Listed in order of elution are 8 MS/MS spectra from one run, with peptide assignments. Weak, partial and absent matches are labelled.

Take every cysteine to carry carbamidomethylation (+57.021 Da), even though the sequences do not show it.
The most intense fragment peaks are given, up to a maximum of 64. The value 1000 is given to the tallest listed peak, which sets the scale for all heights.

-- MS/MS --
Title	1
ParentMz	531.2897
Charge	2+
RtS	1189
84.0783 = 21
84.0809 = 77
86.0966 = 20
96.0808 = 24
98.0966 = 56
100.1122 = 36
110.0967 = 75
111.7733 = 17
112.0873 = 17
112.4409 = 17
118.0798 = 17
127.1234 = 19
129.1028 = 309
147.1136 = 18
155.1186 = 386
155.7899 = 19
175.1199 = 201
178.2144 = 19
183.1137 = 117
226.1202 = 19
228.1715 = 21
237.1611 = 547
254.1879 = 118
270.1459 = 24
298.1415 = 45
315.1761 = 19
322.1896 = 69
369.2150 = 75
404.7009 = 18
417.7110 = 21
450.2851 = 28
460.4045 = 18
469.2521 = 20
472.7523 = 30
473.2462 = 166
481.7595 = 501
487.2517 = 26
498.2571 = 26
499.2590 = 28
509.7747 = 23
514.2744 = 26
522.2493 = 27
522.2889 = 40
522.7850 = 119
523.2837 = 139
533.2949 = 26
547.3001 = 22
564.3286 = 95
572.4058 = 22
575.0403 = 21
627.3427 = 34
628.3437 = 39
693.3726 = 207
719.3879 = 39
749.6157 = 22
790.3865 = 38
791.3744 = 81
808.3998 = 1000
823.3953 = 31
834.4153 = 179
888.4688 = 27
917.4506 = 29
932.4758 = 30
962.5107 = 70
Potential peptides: no confident match
Neutral mass: 1060.565 Da

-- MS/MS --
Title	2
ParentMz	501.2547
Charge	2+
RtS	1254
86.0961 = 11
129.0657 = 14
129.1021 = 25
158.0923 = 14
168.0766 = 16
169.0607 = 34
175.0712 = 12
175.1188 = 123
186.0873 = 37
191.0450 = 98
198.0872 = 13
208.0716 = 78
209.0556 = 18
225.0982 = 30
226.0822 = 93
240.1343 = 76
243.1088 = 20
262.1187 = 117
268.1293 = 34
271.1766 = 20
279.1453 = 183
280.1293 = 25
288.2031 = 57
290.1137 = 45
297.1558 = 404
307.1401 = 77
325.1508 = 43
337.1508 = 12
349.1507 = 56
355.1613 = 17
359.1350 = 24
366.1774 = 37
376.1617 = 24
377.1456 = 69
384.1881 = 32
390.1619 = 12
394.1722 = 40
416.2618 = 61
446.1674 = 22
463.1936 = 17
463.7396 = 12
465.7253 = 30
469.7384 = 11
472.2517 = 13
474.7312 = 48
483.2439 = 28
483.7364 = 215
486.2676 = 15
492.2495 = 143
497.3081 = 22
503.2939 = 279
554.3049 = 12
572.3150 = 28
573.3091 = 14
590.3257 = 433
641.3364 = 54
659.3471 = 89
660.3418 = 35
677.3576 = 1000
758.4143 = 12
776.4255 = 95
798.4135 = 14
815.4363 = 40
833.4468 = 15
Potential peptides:
* GQ(-nh3)GVSSSQIR (more likely than not)
Neutral mass: 1000.495 Da
Matched peaks: [(175.1188, "y1"), (288.2031, "y2"), (416.2618, "y3"), (503.2939, "y4"), (590.3257, "y5"), (677.3576, "y6"), (776.4255, "y7"), (833.4468, "y8"), (169.0607, "b2"), (226.0822, "b3"), (325.1508, "b4"), (158.0923, "y1-NH3"), (271.1766, "y2-NH3"), (486.2676, "y4-NH3"), (572.3150, "y5-H2O"), (659.3471, "y6-H2O"), (758.4143, "y7-H2O"), (815.4363, "y8-H2O"), (463.7396, "y9-H2O++"), (208.0716, "b3-H2O"), (209.0556, "b3-NH3"), (307.1401, "b4-H2O"), (394.1722, "b5-H2O"), (198.0872, "a3"), (297.1558, "a4"), (492.2495, "prec-H2O++"), (175.0712, "internal SS"), (268.1293, "internal Q(-nh3)GV"), (355.1613, "internal Q(-nh3)GVS"), (390.1619, "internal SSSQ"), (86.0961, "imm. L/I")]

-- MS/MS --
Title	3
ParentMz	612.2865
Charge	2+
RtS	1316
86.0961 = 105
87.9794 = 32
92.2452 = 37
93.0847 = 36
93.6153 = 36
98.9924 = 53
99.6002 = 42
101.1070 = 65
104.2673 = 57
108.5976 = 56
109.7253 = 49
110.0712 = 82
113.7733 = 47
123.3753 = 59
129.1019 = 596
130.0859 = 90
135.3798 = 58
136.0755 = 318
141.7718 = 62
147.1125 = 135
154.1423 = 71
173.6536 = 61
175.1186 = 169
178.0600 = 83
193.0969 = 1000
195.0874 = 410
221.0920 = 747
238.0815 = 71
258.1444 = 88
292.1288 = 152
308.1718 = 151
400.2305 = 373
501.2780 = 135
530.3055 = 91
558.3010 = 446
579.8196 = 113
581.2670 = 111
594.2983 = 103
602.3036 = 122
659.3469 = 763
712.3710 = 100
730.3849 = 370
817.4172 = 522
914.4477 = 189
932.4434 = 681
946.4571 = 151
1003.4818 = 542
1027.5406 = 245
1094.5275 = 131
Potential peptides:
* GYADSATGTPQR (almost certain)
Modifications: none; Precursor mass error: +0.5 ppm; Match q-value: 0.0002; Neutral mass: 1222.558 Da; Order not fixed by the main ion series: G1-Y2, P10-Q11
Matched peaks: [(175.1186, "y1"), (400.2305, "y3"), (501.2780, "y4"), (558.3010, "y5"), (659.3469, "y6"), (730.3849, "y7"), (817.4172, "y8"), (932.4434, "y9"), (1003.4818, "y10"), (221.0920, "b2"), (292.1288, "b3"), (712.3710, "y7-H2O"), (193.0969, "a2"), (136.0755, "imm. Y")]

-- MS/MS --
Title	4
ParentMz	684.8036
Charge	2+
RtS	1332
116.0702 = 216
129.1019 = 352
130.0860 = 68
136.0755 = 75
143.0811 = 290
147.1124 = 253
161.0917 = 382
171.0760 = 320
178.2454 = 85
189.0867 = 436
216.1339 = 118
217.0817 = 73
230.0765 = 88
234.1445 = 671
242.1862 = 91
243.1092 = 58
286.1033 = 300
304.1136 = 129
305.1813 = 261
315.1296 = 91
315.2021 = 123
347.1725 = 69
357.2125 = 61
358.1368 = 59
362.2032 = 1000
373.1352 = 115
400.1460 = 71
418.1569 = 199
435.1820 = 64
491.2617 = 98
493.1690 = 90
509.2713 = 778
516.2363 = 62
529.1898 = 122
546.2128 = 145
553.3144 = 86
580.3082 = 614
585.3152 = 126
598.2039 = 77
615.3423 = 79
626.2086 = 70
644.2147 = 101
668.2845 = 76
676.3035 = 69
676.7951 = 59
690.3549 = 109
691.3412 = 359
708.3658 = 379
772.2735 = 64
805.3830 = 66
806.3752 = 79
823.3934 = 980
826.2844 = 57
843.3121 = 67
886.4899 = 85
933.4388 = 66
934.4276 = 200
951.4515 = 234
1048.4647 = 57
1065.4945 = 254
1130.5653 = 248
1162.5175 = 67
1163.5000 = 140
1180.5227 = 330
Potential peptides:
* STDNQDQAFGASK (almost certain)
Modifications: none; Precursor mass error: -2.0 ppm; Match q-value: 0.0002; Neutral mass: 1367.593 Da; Order not fixed by the main ion series: S1-T2
Matched peaks: [(147.1124, "y1"), (234.1445, "y2"), (305.1813, "y3"), (362.2032, "y4"), (509.2713, "y5"), (580.3082, "y6"), (708.3658, "y7"), (823.3934, "y8"), (951.4515, "y9"), (1065.4945, "y10"), (1180.5227, "y11"), (189.0867, "b2"), (304.1136, "b3"), (418.1569, "b4"), (546.2128, "b5"), (129.1019, "y1-H2O"), (130.0860, "y1-NH3"), (216.1339, "y2-H2O"), (491.2617, "y5-H2O"), (690.3549, "y7-H2O"), (691.3412, "y7-NH3"), (805.3830, "y8-H2O"), (933.4388, "y9-H2O"), (934.4276, "y9-NH3"), (1048.4647, "y10-NH3"), (1162.5175, "y11-H2O"), (1163.5000, "y11-NH3"), (171.0760, "b2-H2O"), (286.1033, "b3-H2O"), (400.1460, "b4-H2O"), (529.1898, "b5-NH3"), (644.2147, "b6-NH3"), (772.2735, "b7-NH3"), (843.3121, "b8-NH3"), (161.0917, "a2"), (217.0817, "internal TD"), (230.0765, "internal DN"), (243.1092, "internal NQ"), (315.1296, "internal DQA"), (347.1725, "internal QAF"), (358.1368, "internal DNQ")]

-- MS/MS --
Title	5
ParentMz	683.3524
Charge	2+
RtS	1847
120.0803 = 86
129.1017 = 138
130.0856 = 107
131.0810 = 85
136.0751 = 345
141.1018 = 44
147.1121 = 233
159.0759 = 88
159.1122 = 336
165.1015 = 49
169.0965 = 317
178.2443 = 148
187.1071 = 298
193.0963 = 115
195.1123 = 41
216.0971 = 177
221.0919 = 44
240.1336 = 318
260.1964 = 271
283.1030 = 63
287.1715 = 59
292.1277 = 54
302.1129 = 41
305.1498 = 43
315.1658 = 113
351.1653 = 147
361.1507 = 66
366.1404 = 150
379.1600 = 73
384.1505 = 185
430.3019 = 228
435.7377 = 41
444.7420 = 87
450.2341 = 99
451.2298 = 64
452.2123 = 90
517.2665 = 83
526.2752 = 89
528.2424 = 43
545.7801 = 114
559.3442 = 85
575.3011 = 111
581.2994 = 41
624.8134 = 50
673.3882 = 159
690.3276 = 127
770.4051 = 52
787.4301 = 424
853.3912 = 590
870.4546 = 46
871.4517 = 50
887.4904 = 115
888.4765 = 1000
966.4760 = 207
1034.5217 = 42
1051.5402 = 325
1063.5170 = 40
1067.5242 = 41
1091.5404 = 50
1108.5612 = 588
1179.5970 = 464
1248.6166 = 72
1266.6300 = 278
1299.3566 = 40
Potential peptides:
* VSAGYTNNQ(deam)GILK (highly likely)
* VSAGYTNN(deam)QGILK (less likely)
Positional isomers that this scan does not fully resolve.
Modifications: deamidation on Q9; Precursor mass error: -2.4 ppm; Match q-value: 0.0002; Neutral mass: 1364.690 Da; Order not fixed by the main ion series: G10-I11
Matched peaks (top candidate): [(147.1121, "y1"), (260.1964, "y2"), (430.3019, "y4"), (559.3442, "y5"), (673.3882, "y6"), (787.4301, "y7"), (888.4765, "y8"), (444.7420, "y8++"), (1051.5402, "y9"), (526.2752, "y9++"), (1108.5612, "y10"), (1179.5970, "y11"), (1266.6300, "y12"), (187.1071, "b2"), (315.1658, "b4"), (129.1017, "y1-H2O"), (130.0856, "y1-NH3"), (770.4051, "y7-NH3"), (871.4517, "y8-NH3"), (435.7377, "y8-H2O++"), (1034.5217, "y9-NH3"), (517.2665, "y9-H2O++"), (1091.5404, "y10-NH3"), (545.7801, "y10-H2O++"), (581.2994, "y11-H2O++"), (1248.6166, "y12-H2O"), (624.8134, "y12-H2O++"), (169.0965, "b2-H2O"), (240.1336, "b3-H2O"), (159.1122, "a2"), (287.1715, "a4"), (131.0810, "internal SA-CO"), (159.0759, "internal SA"), (193.0963, "internal GY-CO"), (216.0971, "internal TN"), (221.0919, "internal GY"), (292.1277, "internal AGY"), (361.1507, "internal YTN-H2O"), (379.1600, "internal YTN"), (136.0751, "imm. Y")]

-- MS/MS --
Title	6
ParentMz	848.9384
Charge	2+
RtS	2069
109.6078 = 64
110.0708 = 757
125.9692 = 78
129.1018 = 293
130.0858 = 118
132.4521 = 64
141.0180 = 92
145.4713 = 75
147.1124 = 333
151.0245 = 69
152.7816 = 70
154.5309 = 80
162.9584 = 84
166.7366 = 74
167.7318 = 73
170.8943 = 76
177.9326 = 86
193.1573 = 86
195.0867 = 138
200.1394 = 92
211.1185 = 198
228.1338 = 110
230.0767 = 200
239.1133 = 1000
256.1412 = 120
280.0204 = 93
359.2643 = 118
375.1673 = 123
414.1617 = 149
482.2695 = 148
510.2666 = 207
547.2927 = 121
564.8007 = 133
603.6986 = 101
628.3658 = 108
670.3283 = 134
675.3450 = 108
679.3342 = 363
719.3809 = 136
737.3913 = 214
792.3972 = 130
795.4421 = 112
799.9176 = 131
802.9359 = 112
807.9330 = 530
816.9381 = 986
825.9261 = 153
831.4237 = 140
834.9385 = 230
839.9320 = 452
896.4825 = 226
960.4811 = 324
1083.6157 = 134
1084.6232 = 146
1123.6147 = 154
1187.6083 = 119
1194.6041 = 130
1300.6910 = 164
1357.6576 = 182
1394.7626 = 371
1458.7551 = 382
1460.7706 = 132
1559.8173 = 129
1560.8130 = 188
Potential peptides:
* HTGTLNIKDVN(-nh3)M(ox)NIK (less likely)
* HTGTLNIKDVNM(ox)N(-nh3)IK (less likely)
Positional isomers that this scan does not fully resolve.
Neutral mass: 1695.862 Da
Matched peaks (top candidate): [(147.1124, "y1"), (960.4811, "y8"), (1187.6083, "y10"), (1300.6910, "y11"), (1458.7551, "y13"), (1559.8173, "y14"), (239.1133, "b2"), (510.2666, "b5"), (737.3913, "b7"), (129.1018, "y1-H2O"), (130.0858, "y1-NH3"), (896.4825, "y8-CH4SO"), (1123.6147, "y10-CH4SO"), (1394.7626, "y13-CH4SO"), (719.3809, "b7-H2O"), (211.1185, "a2"), (482.2695, "a5"), (816.9381, "prec-CH4SO++"), (839.9320, "prec-H2O++"), (375.1673, "internal M(ox)NI"), (110.0708, "imm. H"), (1560.8130, "y14 M+1")]

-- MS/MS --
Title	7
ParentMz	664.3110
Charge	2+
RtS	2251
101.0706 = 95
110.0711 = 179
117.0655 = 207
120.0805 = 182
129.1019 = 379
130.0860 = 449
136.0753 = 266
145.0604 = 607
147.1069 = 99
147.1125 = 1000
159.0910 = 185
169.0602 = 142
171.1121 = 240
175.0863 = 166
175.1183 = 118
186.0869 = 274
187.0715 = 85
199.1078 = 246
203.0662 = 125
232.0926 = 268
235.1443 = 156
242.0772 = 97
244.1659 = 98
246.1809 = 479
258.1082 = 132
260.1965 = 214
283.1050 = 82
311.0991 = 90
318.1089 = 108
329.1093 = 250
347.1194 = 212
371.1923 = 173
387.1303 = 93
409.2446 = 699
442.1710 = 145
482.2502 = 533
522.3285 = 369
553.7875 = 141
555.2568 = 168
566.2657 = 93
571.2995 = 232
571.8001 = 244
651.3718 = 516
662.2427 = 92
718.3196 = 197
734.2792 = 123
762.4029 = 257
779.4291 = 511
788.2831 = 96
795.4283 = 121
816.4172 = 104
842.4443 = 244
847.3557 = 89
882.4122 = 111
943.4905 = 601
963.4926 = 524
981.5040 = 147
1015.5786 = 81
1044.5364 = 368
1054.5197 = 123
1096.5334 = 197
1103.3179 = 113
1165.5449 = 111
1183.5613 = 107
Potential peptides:
* SGSDW(ox)QEIYVK (more likely than not)
Neutral mass: 1326.607 Da
Matched peaks: [(147.1125, "y1"), (246.1809, "y2"), (409.2446, "y3"), (522.3285, "y4"), (651.3718, "y5"), (779.4291, "y6"), (981.5040, "y7"), (1096.5334, "y8"), (1183.5613, "y9"), (145.0604, "b2"), (232.0926, "b3"), (347.1194, "b4"), (129.1019, "y1-H2O"), (130.0860, "y1-NH3"), (762.4029, "y6-NH3"), (963.4926, "y7-H2O"), (482.2502, "y7-H2O++"), (1165.5449, "y9-H2O"), (329.1093, "b4-H2O"), (788.2831, "b7-H2O"), (117.0655, "a2"), (203.0662, "internal SD"), (258.1082, "internal QE"), (318.1089, "internal DW(ox)"), (371.1923, "internal QEI"), (101.0706, "imm. Q"), (136.0753, "imm. Y"), (159.0910, "imm. W")]

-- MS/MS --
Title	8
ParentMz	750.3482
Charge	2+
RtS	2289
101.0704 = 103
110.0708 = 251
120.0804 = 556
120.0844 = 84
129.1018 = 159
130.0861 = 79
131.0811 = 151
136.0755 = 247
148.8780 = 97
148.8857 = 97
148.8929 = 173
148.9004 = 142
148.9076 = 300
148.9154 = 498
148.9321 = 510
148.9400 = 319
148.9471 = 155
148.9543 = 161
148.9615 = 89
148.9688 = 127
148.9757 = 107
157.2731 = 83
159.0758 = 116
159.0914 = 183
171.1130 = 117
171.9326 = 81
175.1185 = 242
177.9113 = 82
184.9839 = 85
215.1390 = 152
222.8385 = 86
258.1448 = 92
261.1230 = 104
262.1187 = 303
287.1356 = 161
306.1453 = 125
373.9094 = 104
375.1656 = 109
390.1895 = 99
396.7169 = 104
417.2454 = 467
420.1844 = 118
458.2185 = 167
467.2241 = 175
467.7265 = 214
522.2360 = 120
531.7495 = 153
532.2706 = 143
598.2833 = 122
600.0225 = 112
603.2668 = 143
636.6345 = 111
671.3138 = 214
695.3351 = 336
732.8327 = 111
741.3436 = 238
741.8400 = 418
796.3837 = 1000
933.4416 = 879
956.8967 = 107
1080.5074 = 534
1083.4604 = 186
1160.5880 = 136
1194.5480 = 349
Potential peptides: none found
Neutral mass: 1498.682 Da

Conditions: Species: Prevotella intermedia ATCC 25611 = DSM 20706. The sample: strain: ATCC 25611. Proteolysis was carried out with trypsin. The instrument was Orbitrap Fusion Lumos.